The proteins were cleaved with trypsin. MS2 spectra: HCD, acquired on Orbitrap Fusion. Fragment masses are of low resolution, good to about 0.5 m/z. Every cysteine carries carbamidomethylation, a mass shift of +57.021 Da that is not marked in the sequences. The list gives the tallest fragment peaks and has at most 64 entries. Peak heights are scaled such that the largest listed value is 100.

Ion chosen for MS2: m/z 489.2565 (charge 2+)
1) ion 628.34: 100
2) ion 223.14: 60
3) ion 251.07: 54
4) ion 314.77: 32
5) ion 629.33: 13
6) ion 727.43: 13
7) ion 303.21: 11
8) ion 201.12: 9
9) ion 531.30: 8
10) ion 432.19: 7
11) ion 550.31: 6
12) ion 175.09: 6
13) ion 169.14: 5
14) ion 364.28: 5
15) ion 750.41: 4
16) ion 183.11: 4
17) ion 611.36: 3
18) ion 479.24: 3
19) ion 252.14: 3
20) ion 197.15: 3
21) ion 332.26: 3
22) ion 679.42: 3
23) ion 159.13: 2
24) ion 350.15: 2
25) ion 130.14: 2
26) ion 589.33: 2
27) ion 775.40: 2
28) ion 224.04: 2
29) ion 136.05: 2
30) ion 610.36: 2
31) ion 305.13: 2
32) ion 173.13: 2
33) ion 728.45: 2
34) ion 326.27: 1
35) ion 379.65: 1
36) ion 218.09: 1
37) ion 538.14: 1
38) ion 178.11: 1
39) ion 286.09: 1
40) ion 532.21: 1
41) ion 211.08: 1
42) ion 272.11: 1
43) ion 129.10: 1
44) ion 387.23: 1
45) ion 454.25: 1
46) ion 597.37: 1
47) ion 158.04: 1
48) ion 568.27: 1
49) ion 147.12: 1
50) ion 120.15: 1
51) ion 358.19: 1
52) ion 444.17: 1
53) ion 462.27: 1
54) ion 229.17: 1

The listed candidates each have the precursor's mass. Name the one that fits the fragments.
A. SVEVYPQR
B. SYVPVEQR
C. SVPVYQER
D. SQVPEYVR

It's B: SYVPVEQR. Count of matched b and y ions: 2 for A, 10 for B, 2 for C and 3 for D.

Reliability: near certain, 99%
Peak annotations:
* 136.05 = immonium Y
* 175.09 = y1
* 223.14 = a2
* 251.07 = b2
* 303.21 = y2
* 314.77 = y5++
* 332.26 = b3-H2O
* 350.15 = b3
* 364.28 = y6++
* 432.19 = y3
* 531.30 = y4
* 532.21 = y4 M+1
* 610.36 = y5-H2O
* 611.36 = y5-NH3
* 628.34 = y5
* 629.33 = y5 M+1
* 727.43 = y6
* 728.45 = y6 M+1
* 775.40 = a7